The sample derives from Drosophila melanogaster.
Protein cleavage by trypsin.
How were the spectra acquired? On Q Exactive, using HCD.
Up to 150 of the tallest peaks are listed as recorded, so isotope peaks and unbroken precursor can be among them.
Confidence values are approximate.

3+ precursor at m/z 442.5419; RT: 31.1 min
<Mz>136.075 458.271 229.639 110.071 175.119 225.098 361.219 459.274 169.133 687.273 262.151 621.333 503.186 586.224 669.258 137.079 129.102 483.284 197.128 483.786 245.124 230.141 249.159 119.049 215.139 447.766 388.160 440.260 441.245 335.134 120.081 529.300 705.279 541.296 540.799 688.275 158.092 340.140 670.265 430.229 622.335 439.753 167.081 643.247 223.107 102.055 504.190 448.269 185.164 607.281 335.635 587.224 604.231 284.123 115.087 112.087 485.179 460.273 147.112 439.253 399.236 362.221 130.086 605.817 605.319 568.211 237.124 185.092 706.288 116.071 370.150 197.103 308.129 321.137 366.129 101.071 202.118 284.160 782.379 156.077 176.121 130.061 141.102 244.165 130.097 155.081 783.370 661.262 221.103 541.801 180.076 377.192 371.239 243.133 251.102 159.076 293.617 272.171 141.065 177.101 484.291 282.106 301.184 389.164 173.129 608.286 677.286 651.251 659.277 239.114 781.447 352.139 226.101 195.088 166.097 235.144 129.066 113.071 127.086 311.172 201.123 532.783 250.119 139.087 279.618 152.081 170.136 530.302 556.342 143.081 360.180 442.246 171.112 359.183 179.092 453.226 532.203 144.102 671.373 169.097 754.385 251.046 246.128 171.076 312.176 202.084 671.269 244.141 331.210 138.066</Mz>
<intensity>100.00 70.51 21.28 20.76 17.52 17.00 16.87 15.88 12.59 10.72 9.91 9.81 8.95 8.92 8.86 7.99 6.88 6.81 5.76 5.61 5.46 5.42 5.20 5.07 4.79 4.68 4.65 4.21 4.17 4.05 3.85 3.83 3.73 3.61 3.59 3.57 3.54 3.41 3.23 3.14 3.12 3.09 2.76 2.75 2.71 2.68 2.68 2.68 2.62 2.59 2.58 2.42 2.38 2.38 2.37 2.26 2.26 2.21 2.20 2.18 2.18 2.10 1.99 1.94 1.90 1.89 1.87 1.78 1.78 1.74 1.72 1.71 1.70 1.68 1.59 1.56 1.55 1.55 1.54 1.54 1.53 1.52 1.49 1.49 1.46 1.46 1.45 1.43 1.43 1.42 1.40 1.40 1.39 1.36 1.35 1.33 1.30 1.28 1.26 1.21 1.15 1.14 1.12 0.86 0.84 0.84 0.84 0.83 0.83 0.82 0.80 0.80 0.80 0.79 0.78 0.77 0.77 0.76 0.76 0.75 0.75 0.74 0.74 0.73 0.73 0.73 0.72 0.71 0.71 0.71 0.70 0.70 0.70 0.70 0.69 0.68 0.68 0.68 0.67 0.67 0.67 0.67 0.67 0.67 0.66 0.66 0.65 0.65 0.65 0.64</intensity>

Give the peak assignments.
110.071 imm(H); 112.087 imm(R-NH3); 136.075 imm(Y); 137.079 imm(Y) M+1; 158.092 y1-NH3; 169.133 int PV-CO; 170.136 int PV-CO M+1; 175.119 y1; 176.121 y1 M+1; 197.103 a2; 197.128 int PV; 223.107 int SY-CO; 225.098 b2; 226.101 b2 M+1; 229.639 y4^2; 230.141 y4^2 M+1; 244.141 y2-H2O; 245.124 y2-NH3; 246.128 y2-NH3 M+1; 251.102 int SY; 262.151 y2; 284.160 int PVS; 293.617 b5-H2O^2; 311.172 y5^2; 361.219 y3; 362.221 y3 M+1; 366.129 int SYD; 370.150 b3-H2O; 388.160 b3; 389.164 b3 M+1; 440.260 y4-H2O; 458.271 y4; 459.274 y4 M+1; 485.179 b4-H2O; 503.186 b4; 504.190 b4 M+1; 586.224 b5-H2O; 587.224 b5-H2O M+1; 604.231 b5; 621.333 y5; 622.335 y5 M+1; 677.286 a6; 687.273 b6-H2O; 688.275 b6-H2O M+1; 705.279 b6; 706.288 b6 M+1

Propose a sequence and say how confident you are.
HSYDTTYPVSR
Posterior probability: 0.99

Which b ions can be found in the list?
b2, b3, b4, b5 and b6.